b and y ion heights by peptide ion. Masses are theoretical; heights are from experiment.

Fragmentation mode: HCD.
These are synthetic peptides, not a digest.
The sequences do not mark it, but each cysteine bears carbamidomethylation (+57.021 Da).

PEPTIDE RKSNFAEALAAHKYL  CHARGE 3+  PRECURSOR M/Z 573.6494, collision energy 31
[
peak 132.102 / 37 y1
peak 280.663 / 9 y4^2
peak 295.165 / 32 y2
peak 316.182 / 17 y5^2
peak 317.177 / 8 b5^2
peak 351.700 / 25 y6^2
peak 352.696 / 34 b6^2
peak 408.242 / 55 y7^2
peak 417.217 / 51 b7^2
peak 423.260 / 28 y3
peak 443.761 / 17 y8^2
peak 452.735 / 100 b8^2
peak 486.278 / 19 b4
peak 509.277 / 43 b9^2
peak 544.796 / 19 b10^2
peak 560.319 / 36 y4
peak 631.356 / 37 y5
peak 633.347 / 13 b5
peak 648.844 / 15 b12^2
peak 702.393 / 79 y6
peak 704.384 / 39 b6
peak 712.891 / 69 b13^2
peak 794.423 / 20 b14^2
peak 815.477 / 38 y7
peak 833.426 / 33 b7
peak 886.515 / 35 y8
peak 904.464 / 49 b8
peak 1015.557 / 23 y9
peak 1017.548 / 12 b9
peak 1159.622 / 11 b11
]

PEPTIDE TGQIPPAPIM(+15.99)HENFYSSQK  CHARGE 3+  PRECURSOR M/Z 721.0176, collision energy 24
[
peak 147.113 / 1 y1
peak 159.076 / 1 b2
peak 275.171 / 1 y2
peak 287.135 / 25 b3
peak 362.203 / 1 y3
peak 400.219 / 9 b4
peak 449.235 / 1 y4
peak 497.272 / 1 b5
peak 665.362 / 1 b7
peak 748.846 / 2 y12^2
peak 784.364 / 1 y13^2
peak 832.891 / 7 y14^2
peak 873.410 / 1 y7
peak 881.417 / 100 y15^2
peak 937.959 / 6 y16^2
peak 1139.512 / 1 y9
peak 1496.684 / 1 y12
peak 1664.774 / 1 y14
]

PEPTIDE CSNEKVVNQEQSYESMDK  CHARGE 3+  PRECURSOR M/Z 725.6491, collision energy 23
[
peak 147.113 / 6 y1
peak 248.070 / 19 b2
peak 262.140 / 11 y2
peak 359.663 / 2 b6^2
peak 362.113 / 2 b3
peak 386.663 / 2 y6^2
peak 393.180 / 7 y3
peak 409.197 / 8 b7^2
peak 466.219 / 13 b8^2
peak 480.212 / 26 y4
peak 491.155 / 10 b4
peak 494.208 / 20 y8^2
peak 530.248 / 51 b9^2
peak 558.729 / 8 y9^2
peak 594.769 / 79 b10^2
peak 609.255 / 27 y5
peak 619.250 / 7 b5
peak 622.759 / 20 y10^2
peak 658.799 / 47 b11^2
peak 679.780 / 36 y11^2
peak 702.315 / 29 b12^2
peak 718.319 / 23 b6
peak 729.314 / 10 y12^2
peak 772.318 / 35 y6
peak 778.849 / 2 y13^2
peak 783.846 / 6 b13^2
peak 817.387 / 49 b7
peak 842.896 / 9 y14^2
peak 848.368 / 10 b14^2
peak 859.350 / 100 y7
peak 891.884 / 2 b15^2
peak 907.417 / 9 y15^2
peak 931.430 / 26 b8
peak 964.439 / 38 y16^2
peak 987.409 / 92 y8
peak 1007.955 / 7 y17^2
peak 1059.489 / 8 b9
peak 1116.451 / 39 y9
peak 1188.531 / 12 b10
peak 1244.510 / 9 y10
peak 1358.553 / 7 y11
]

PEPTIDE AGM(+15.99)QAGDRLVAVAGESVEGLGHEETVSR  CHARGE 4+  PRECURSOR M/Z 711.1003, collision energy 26
[
peak 129.066 / 3 b2
peak 175.119 / 14 y1
peak 276.101 / 11 b3
peak 402.177 / 6 b8^2
peak 404.160 / 6 b4
peak 475.197 / 9 b5
peak 508.253 / 30 b10^2
peak 510.246 / 4 y14^3
peak 529.253 / 4 y15^3
peak 542.773 / 11 y10^2
peak 543.772 / 54 b11^2
peak 591.310 / 7 y5
peak 593.306 / 22 b12^2
peak 607.294 / 13 y11^2
peak 628.824 / 16 b13^2
peak 656.828 / 13 y12^2
peak 657.335 / 10 b14^2
peak 700.344 / 34 y13^2
peak 720.352 / 14 y6
peak 764.866 / 15 y14^2
peak 765.372 / 15 b16^2
peak 789.735 / 23 y23^3
peak 793.376 / 100 y15^2
peak 813.414 / 32 y24^3
peak 828.895 / 76 y16^2
peak 856.100 / 27 y25^3
peak 857.411 / 9 y7
peak 878.429 / 32 y17^2
peak 879.428 / 16 b18^2
peak 907.939 / 11 b19^2
peak 913.948 / 44 y18^2
peak 914.433 / 45 y8
peak 963.482 / 9 y19^2
peak 1015.499 / 11 b10
peak 1084.538 / 11 y10
peak 1086.536 / 17 b11
]